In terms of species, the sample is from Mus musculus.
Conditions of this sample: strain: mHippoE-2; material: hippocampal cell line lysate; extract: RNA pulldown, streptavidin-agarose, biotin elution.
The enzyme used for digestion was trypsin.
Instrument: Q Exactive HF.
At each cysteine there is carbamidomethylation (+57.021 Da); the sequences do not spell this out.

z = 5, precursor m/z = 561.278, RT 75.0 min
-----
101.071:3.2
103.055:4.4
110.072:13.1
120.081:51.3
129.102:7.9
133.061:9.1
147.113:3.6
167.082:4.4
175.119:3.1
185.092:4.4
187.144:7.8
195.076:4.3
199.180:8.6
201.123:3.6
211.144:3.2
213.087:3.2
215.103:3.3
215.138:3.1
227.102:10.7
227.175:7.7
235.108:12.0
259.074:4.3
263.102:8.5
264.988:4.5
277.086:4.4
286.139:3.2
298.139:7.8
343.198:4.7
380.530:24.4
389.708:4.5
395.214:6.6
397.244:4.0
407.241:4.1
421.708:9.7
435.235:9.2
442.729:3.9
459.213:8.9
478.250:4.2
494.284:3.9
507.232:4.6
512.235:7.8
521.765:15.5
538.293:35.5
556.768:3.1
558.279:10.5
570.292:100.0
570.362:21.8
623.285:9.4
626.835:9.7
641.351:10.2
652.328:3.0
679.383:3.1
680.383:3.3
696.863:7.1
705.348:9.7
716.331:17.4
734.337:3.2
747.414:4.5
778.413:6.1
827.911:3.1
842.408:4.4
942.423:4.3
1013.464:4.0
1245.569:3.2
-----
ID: EM(+15.99)SEKLPEAVDFGTLPSLHFVHM(+15.99)R (confidence 99%)
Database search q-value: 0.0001
Fragment annotation:
175.119,y1
459.213,y3
558.279,y4
705.348,y5
842.408,y6
421.708,y6++
478.250,y7++
521.765,y8++
570.292,y9++
380.530,y9+++
626.835,y10++
277.086,b2
734.337,b6
1245.569,b11
623.285,b11++
395.214,y3-CH4SO
494.284,y4-CH4SO
641.351,y5-CH4SO
778.413,y6-CH4SO
389.708,y6-CH4SO++
538.293,y9-CH4SO++
696.863,y12-H2O++
827.911,y14-H2O++
213.087,b2-CH4SO
259.074,b2-H2O
716.331,b6-H2O
942.423,b8-H2O
1013.464,b9-H2O
507.232,b9-H2O++
556.768,b10-H2O++
167.082,internal-PS-H2O
185.092,internal-PS
187.144,internal-TL-CO
201.123,internal-SL
211.144,internal-LP
215.103,internal-VD
215.138,internal-TL
227.102,internal-PE
235.108,internal-DF-CO
263.102,internal-DF
286.139,internal-AVD
298.139,internal-PEA
435.235,internal-PSLH
512.235,internal-PEAVD
110.072,imm. H
120.081,imm. F